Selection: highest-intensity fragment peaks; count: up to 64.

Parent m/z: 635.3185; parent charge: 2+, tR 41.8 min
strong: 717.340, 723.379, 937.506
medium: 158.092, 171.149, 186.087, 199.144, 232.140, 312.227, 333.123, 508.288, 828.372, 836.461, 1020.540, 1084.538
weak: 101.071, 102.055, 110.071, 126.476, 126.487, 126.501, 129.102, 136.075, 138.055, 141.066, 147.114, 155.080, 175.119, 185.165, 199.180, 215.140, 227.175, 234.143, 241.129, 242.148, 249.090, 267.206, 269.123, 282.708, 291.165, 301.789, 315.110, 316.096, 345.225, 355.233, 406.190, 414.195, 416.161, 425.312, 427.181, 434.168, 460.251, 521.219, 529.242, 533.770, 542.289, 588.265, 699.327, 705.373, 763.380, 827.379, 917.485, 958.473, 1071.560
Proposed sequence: NAM[Oxidation]TLSQYLGR
Estimated confidence: 0.99
Mods: oxidation on M3; Elemental formula: C53H88N16O18S; Calculated mass: 1268.6183 Da; Precursor mass error: +3.2 ppm; Intensity explained: 56%; Protein match: Glucose-methanol-choline oxidoreductase N-terminal domain-containing protein (SMACR_06953, A0A8S8ZIQ8); Species: Sordaria macrospora
Assignments: 175.119: y1; 232.140: y2; 345.225: y3; 508.288: y4; 723.379: y6; 836.461: y7; 937.506: y8; 1084.538: y9; 186.087: b2; 333.123: b3; 434.168: b4; 705.373: y6-H2O; 460.251: y8-H2O²⁺; 1020.540: y9-CH4SO; 533.770: y9-H2O²⁺; 269.123: b3-CH4SO; 315.110: b3-H2O; 316.096: b3-NH3; 416.161: b4-H2O; 529.242: b5-H2O; 158.092: a2; 215.140: internal-TL; 249.090: internal-M[Oxidation]T; 101.071: imm Q; 136.075: imm Y

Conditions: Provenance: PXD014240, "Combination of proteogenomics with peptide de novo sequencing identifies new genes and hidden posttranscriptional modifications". The sample was obtained from Sordaria macrospora. The proteins had been digested by trypsin.